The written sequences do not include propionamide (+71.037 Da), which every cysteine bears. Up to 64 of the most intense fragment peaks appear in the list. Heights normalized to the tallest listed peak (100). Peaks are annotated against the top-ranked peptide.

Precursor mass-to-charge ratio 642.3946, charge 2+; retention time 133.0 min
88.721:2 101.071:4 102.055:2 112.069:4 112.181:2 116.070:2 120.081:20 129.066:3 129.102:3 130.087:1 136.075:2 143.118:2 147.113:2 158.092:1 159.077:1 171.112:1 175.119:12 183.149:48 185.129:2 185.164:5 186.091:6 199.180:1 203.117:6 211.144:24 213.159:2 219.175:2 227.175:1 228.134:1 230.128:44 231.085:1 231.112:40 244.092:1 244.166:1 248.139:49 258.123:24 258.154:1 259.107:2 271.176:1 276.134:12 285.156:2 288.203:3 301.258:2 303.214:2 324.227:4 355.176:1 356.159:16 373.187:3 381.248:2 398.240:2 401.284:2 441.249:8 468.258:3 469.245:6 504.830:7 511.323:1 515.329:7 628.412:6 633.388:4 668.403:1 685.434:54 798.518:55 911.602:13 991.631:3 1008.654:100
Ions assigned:
m/z 101.071: a1
m/z 120.081: Imm-F
m/z 143.118: int(LG-CO)
m/z 158.092: y1-NH3
m/z 171.112: int(LG)
m/z 175.119: y1
m/z 183.149: int(PI-CO)
m/z 199.180: int(IL-CO)
m/z 211.144: int(PI)
m/z 227.175: int(IL)
m/z 228.134: int(LN)
m/z 248.139: a2
m/z 258.123: b2-H2O
m/z 259.107: b2-NH3
m/z 271.176: y2-NH3
m/z 276.134: b2
m/z 285.156: int(GLN)
m/z 288.203: y2
m/z 324.227: int(PIL)
m/z 355.176: b3-H2O
m/z 356.159: b3-NH3
m/z 373.187: b3
m/z 381.248: int(PILG)
m/z 398.240: int(LGLN)
m/z 401.284: y3
m/z 468.258: b4-H2O
m/z 469.245: b4-NH3
m/z 504.830: y9^2
m/z 515.329: y4
m/z 628.412: y5
m/z 633.388: precursor-H2O^2
m/z 668.403: y6-NH3
m/z 685.434: y6
m/z 798.518: y7
m/z 911.602: y8
m/z 991.631: y9-NH3
m/z 1008.654: y9
Peptide: QFPILGLNLLR
Estimated confidence: 99%
Close rivals: none in contention
Modified residues: none; Molecular formula: C61H102N16O14; Calculated monoisotopic mass: 1282.7761 Da; Precursor error: -1.2 ppm; Share of listed intensity explained: 77%; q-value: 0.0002; Measured neutral mass: 1282.775 Da; Order not fixed by the main ion series: Q1-F2

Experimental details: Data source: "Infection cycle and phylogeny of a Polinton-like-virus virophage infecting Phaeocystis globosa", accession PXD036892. The study isolates and characterises a virophage (PgVV-14T) that co-infects the alga Phaeocystis globosa together with the giant virus PgV-14T. Proteomics was done on purified viral particles, a virophage-only lysate, and infected versus control cells at early, middle and late infection (4, 6 and 8 h). Conditions of this sample: method: Q Exactive HF. enzyme=trypsin. Fragment ions were generated by HCD.